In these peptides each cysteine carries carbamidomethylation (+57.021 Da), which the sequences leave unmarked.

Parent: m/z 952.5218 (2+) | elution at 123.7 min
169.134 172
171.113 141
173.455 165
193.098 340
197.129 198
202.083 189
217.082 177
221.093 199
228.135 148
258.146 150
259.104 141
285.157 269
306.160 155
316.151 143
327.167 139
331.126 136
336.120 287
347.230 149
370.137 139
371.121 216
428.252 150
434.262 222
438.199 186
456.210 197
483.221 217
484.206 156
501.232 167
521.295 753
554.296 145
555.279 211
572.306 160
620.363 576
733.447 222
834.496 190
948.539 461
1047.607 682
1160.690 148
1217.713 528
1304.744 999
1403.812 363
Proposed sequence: LGNSEVSGIVNTIVSSSLK, near certain
Modified residues: none
Calculated mass: 1903.0262 Da
Mass error: +1.5 ppm
Intensity explained: 71%
Bonds covered: 14 of 18
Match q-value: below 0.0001
Taxon: Fusobacterium nucleatum
Neutral mass: 1903.029 Da
Explained peaks:
169.134 172 unknown
171.113 141 b2
173.455 165 unknown
193.098 340 unknown
197.129 198 unknown
202.083 189 internal NS
217.082 177 internal SE
221.093 199 unknown
228.135 148 unknown
258.146 150 internal SGI
259.104 141 internal GNS
285.157 269 b3
306.160 155 unknown
316.151 143 internal SEV
327.167 139 unknown
331.126 136 internal NSE
336.120 287 unknown
347.230 149 y3
370.137 139 unknown
371.121 216 unknown
428.252 150 internal IVNT
434.262 222 y4
438.199 186 unknown
456.210 197 unknown
483.221 217 b5-H2O
484.206 156 b5-NH3
501.232 167 b5
521.295 753 y5
554.296 145 unknown
555.279 211 unknown
572.306 160 unknown
620.363 576 y6
733.447 222 y7
834.496 190 y8
948.539 461 y9
1047.607 682 y10
1160.690 148 y11
1217.713 528 y12
1304.744 999 y13
1403.812 363 y14

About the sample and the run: Biological source: Fusobacterium nucleatum subsp. nucleatum ATCC 23726. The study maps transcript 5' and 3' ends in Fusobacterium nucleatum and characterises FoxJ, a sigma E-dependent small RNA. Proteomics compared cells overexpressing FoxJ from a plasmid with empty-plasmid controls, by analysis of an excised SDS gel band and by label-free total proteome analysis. Sample details: strain: ATCC 23726; material: cells; genome: NZ_CP028109.1. Proteins were subjected to digestion with trypsin. Fragmentation by HCD; spectra measured on Orbitrap Fusion.